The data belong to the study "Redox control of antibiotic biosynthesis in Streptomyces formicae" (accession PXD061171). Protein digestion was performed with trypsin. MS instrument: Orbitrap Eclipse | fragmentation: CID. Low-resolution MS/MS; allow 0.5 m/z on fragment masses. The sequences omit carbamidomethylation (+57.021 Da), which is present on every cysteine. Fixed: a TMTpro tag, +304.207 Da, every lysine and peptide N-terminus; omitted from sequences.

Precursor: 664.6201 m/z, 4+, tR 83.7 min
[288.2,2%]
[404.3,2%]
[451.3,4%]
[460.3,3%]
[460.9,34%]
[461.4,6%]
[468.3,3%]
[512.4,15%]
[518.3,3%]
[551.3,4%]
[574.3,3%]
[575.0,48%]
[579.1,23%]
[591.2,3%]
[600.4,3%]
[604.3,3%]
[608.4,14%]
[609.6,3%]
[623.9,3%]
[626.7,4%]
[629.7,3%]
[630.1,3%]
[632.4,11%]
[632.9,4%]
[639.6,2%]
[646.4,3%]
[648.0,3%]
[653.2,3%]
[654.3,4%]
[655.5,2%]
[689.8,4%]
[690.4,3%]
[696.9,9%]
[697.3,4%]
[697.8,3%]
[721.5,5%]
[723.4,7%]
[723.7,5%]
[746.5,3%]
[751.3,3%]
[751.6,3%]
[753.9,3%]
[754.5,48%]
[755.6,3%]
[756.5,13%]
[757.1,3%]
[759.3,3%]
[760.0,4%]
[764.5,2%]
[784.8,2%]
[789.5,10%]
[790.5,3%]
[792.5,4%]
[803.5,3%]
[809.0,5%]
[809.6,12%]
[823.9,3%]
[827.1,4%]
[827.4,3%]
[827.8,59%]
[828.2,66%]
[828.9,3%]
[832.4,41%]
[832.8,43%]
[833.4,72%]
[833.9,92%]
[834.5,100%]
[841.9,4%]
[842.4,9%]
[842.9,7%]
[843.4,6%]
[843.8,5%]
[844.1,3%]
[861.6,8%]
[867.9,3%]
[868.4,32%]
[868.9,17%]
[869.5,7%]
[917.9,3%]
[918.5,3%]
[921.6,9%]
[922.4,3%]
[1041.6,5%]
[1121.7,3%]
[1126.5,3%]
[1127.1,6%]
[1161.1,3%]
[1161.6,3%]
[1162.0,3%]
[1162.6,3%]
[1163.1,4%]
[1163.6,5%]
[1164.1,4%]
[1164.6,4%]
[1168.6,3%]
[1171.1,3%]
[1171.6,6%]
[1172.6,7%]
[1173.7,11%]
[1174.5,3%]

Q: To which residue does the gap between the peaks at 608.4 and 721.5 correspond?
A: The spacing comes out at 113.1. That corresponds to leucine or isoleucine (L/I), residue mass 113.1.

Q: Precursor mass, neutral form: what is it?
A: It is 2654.451 Da, since (m/z − 1.00728) × 4 gives that value.

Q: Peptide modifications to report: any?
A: No reportable modification.

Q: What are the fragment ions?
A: 575.0 -> y7++, 632.4 -> y8++ +D, 512.4 -> y10+++ +RD, 832.8 -> y11++ +E, 579.1 -> y12+++ +A, 404.3 -> b1+ +V, 608.4 -> b3+ +GF, 721.5 -> b4+ +L, 792.5 -> b5+ +A, 921.6 -> b6+ +E, 1121.7 -> b8+ +AE, 696.9 -> b10++ +RD, 754.5 -> b11++ +D, 868.9 -> b13++ +LD, 756.5 -> b15+++ +KV, 789.5 -> b16+++ +V, 828.2 -> b17+++ +D, 922.4 -> b6+ isotope

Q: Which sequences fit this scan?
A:
* VGFLAEAERDDLDKVVDR 0.99

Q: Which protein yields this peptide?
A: NAD kinase (nadK, A0ABY3WWW8), residues 112 to 129.

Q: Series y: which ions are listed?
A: y7, y8, y10, y11 and y12.

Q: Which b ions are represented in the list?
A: b1, b3, b4, b5, b6, b8, b10, b11, b13, b15, b16 and b17.

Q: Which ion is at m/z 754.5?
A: You are looking at b11++ at m/z 754.5, which corresponds to the first 11 residues (VGFLAEAERDD), charge 2+.